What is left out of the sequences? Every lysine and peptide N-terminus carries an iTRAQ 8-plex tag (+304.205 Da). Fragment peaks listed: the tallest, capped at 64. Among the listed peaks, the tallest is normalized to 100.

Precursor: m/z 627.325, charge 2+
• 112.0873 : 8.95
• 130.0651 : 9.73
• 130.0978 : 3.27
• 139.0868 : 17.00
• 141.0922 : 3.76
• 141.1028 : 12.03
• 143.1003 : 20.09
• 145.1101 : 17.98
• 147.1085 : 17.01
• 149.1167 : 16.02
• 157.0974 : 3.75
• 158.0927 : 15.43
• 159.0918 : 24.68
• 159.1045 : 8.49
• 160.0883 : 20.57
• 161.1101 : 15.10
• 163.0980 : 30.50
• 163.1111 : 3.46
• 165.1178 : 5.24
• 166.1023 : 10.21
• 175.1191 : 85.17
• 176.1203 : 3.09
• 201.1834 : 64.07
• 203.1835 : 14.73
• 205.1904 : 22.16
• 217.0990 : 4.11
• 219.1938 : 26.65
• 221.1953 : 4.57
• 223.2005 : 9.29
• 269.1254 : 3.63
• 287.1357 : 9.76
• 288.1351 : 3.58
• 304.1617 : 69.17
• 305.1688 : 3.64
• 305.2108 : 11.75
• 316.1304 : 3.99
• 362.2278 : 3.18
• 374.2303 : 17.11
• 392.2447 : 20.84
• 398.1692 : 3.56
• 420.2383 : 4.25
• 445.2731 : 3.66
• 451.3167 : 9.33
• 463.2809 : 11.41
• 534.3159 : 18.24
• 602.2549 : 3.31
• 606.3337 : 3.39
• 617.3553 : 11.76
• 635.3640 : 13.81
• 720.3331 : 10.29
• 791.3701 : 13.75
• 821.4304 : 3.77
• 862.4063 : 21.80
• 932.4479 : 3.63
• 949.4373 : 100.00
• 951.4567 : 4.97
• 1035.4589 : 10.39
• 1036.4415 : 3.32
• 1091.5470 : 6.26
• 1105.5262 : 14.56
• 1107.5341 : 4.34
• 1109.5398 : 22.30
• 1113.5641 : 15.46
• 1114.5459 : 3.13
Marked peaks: imm. R-17 (112.0873); y1-17 (158.0927); imm. W (159.0918); y1 (175.1191); y1 isotope (176.1203); y2-17 (287.1357); y2 (304.1617); whole tag (305.2108); b1 (392.2447); b2-18 (445.2731); b2 (463.2809); b3 (534.3159); y4-17 (602.2549); b4-18 (617.3553); b4 (635.3640); y5 (720.3331); y6 (791.3701); y7 (862.4063)
Best match: SAATWEER [99%]
Formula: C47[13C]7H84N15[15N]O18 | Share of listed intensity explained: 37% | Cleavages seen: 6 of 7 | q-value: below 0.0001 | Stretches of unproven order: W5-E6

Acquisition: The sample analysed here came from Acanthochromis polyacanthus. Sample conditions: material: whole brain; time: juvenile, 5 weeks old; extract: protein, tryptic peptides, SCX fractionated; mixed channels: control and elevated CO2 (short-term, long-term, inter-generational) for sensitive and tolerant parental phenotypes. The proteins had been digested by trypsin. Measurements were performed with Q Exactive HF as the instrument.